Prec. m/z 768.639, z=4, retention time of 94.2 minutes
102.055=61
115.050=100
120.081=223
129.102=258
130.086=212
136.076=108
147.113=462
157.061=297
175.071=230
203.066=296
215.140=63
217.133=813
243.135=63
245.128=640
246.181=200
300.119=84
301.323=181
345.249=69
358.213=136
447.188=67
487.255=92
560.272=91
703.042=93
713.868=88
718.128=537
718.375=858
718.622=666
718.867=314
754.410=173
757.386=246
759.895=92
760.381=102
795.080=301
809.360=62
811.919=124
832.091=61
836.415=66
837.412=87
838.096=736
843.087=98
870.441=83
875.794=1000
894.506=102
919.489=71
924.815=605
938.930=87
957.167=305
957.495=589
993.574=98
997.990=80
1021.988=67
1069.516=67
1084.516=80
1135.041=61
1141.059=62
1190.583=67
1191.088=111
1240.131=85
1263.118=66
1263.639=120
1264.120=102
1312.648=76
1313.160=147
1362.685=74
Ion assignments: 147.113 [y1]; 246.181 [y2]; 345.249 [y3]; 894.506 [y7]; 993.574 [y8]; 754.410 [y13 2+]; 811.919 [y14 2+]; 757.386 [y19 3+]; 795.080 [y20 3+]; 838.096 [y21 3+]; 875.794 [y22 3+]; 924.815 [y23 3+]; 957.167 [y24 3+]; 718.128 [y24 4+]; 203.066 [b2]; 300.119 [b3]; 447.188 [b4]; 560.272 [b5]; 129.102 [y1-H2O]; 130.086 [y1-NH3]; 175.071 [a2]; 215.140 [int. LE-CO]; 217.133 [int. PF-CO]; 243.135 [int. LE]; 245.128 [int. PF]; 358.213 [int. PFL]; 487.255 [int. PFLE]; 102.055 [imm. E]; 120.081 [imm. F]; 136.076 [imm. Y]; 718.375 [y24 4+ M+1]; 718.622 [y24 4+ M+2]; 718.867 [y24 4+ M+3]; 957.495 [y24 3+ M+1]
Matches:
1) SDPFLELYRVNDDGSEQLVYRTEVVK [0.99]
Elemental formula: C136H211N35O46; Calculated monoisotopic mass: 3070.5247 Da; Explained intensity: 79%; Bond coverage: 13 of 25; Protein match: Copine-7 (Cpne7, Q0VE82); Protein's organism: Mus musculus; Precursor neutral mass: 3070.527 Da

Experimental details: Species: Mus musculus. Sample details: strain: C57BL/10J; extract: SDS lysate, MED FASP LysC and trypsin digest. The enzyme used for digestion was trypsin. Instrument: Q Exactive HF (fragmentation by HCD).